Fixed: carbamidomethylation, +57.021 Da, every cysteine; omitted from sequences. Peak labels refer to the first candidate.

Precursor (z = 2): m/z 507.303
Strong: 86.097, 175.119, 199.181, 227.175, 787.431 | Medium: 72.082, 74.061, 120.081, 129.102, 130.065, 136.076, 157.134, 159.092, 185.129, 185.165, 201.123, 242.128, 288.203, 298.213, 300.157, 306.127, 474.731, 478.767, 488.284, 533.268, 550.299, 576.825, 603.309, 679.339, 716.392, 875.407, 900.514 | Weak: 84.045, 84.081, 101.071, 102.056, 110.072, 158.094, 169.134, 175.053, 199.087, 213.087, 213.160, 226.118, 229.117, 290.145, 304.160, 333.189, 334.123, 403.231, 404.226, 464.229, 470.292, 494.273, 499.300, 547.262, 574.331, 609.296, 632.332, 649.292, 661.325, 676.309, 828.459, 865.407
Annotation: {"175.119": "y1", "288.203": "y2", "488.284": "y4", "603.309": "y5", "716.392": "y6", "787.431": "y7", "900.514": "y8", "227.175": "b2", "298.213": "b3", "158.094": "y1-NH3", "199.181": "a2", "157.134": "LA-CO internal", "185.129": "LA internal", "201.123": "LD-CO internal", "229.117": "LD internal", "300.157": "ALD internal", "84.045": "immonium E-H2O", "86.097": "immonium L/I", "102.056": "immonium E"}
Peptide candidates:
* LLALDAELR	99%
Modifications: none
Theoretical neutral mass: 1012.5917 Da
Explained intensity: 62%
Organism: Frankia alni

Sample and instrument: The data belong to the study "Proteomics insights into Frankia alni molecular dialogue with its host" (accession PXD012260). Sample origin: Frankia alni ACN14a. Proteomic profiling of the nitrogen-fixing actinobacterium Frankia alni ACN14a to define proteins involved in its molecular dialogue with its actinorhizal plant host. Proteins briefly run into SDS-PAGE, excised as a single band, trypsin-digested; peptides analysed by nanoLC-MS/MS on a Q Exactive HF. The sample: strain: ACN14a. The protease used was trypsin.